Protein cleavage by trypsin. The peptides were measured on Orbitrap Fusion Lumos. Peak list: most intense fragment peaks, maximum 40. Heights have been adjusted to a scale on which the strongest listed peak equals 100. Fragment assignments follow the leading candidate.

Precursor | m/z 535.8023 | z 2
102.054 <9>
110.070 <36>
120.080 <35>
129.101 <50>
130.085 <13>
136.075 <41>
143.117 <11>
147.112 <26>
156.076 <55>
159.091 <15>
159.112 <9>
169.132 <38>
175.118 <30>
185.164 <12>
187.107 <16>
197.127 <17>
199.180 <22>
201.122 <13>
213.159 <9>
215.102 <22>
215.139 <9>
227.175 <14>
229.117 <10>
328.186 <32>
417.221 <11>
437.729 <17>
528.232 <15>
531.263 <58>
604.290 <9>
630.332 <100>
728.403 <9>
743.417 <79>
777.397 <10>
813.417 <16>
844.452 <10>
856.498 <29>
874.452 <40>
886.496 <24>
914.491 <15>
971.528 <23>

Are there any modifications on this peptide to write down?
Modifications to report: none.

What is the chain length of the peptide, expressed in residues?
Its length is 10 residues.

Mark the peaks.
[(175.12, "y1 +R"), (417.22, "y4 +NGA"), (531.26, "y5 +N"), (630.33, "y6 +V"), (743.42, "y7 +L"), (856.50, "y8 +I"), (971.53, "y9 +D"), (215.10, "b2 +VD"), (328.19, "b3 +I"), (187.11, "a2")]

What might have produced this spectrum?
VDILVNNGAR
Match confidence: 0.99
Not ruled out: -